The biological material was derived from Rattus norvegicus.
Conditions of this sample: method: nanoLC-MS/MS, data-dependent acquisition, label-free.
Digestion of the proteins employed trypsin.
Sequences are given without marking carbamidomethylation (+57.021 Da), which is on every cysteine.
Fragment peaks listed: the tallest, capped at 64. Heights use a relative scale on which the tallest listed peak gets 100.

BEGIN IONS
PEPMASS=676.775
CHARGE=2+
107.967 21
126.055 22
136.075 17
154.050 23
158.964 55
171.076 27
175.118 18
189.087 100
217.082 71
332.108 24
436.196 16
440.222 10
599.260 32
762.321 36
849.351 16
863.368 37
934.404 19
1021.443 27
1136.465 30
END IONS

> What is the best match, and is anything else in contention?
SEDSATYYCTR (prob. 99%)

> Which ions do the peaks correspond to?
a2 189.087
b2 217.082
y6 863.368
y5 762.321
y4 599.260
y9 1136.465
y8 1021.443
b3 332.108
y7 934.404
y1 175.118
Imm-Y 136.075
y3 436.196